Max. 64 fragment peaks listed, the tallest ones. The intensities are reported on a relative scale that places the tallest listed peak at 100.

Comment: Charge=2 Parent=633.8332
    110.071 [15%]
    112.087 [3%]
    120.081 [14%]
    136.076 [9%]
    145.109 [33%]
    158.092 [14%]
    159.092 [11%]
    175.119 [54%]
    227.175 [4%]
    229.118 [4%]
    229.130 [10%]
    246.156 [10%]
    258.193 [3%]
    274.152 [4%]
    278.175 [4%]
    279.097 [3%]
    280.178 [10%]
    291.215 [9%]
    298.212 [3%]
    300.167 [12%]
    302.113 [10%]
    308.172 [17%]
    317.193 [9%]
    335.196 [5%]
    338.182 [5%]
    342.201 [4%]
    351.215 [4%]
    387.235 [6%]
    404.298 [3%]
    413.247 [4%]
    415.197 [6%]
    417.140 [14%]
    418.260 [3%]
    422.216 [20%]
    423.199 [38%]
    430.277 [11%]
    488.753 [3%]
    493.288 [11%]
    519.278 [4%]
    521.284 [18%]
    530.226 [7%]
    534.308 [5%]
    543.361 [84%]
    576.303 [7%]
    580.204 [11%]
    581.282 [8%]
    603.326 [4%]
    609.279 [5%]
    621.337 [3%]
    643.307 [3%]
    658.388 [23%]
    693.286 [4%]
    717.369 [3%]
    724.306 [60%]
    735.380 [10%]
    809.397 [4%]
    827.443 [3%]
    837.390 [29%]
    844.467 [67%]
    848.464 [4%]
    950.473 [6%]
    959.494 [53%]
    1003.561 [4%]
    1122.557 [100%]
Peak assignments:
mz,ion
175.119,y1
246.156,y2
317.193,y3
430.277,y4
543.361,y5
658.388,y6
844.467,y7
959.494,y8
308.172,b1
423.199,b2
609.279,b3
724.306,b4
837.390,b5
950.473,b6
158.092,y1-NH3
229.130,y2-NH3
300.167,y3-NH3
413.247,y4-NH3
827.443,y7-NH3
280.178,a1
581.282,a3
809.397,a5
227.175,int. LL
229.118,int. DL
298.212,int. LLA
302.113,int. DW
342.201,int. DLL
415.197,int. WDL
417.140,int. DWD
530.226,int. DWDL
112.087,Imm-R-NH3
136.076,Imm-Y
159.092,Imm-W
145.109,intact tag
Interpretation: (itraq4)-YDWDLLAAR, probability 0.99
Modifications: an iTRAQ 4-plex tag on the N-terminus | Elemental formula: C56[13C]3H87N14[15N]O16 | Theoretical neutral mass: 1265.6526 Da | Precursor error: -0.6 ppm | Backbone bonds with an ion: 8 of 8 | Protein: 116 kDa U5 small nuclear ribonucleoprotein component (Eftud2, O08810) | Position in protein: 721-729 | Order not shown by the fragments: none

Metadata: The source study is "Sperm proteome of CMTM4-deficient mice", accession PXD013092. The sample was taken from Mus musculus. Proteins were cut into peptides with trypsin. For these measurements the instrument was Q Exactive.